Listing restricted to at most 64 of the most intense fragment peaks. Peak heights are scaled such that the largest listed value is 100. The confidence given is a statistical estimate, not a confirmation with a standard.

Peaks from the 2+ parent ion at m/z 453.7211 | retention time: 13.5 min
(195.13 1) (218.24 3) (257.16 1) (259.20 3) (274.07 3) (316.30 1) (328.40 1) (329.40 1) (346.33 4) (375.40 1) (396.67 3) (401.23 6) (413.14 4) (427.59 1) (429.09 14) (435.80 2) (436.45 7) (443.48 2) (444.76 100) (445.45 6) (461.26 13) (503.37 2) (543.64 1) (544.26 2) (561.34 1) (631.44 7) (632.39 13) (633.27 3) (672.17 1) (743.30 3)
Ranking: {"QM(+15.99)GIDQAK": "99%"}
Mods: oxidation on M2 | Calculated monoisotopic mass: 905.4277 Da | Intensity explained: 63% | Cleavages seen: 4 of 7 | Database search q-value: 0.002
Matched peaks: {"y2": 218.24, "y3": 346.33, "y4": 461.26, "y6": 631.44, "b5": 561.34, "b2-NH3": 259.20, "b7-NH3": 743.30, "precursor-H2O 2+": 444.76}

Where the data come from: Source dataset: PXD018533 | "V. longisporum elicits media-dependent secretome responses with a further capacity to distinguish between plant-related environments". Source organism: Verticillium longisporum. Conditions of this sample: strain: Vl43; material: culture supernatant (exoproteome); medium: simulated xylem medium; time: 4 days in test medium after 4 days pre-culture. Cleaved with trypsin. The fragmentation method was CID, and the measurements were made on LTQ Orbitrap Velos. Fragment m/z values are accurate only to about 0.5.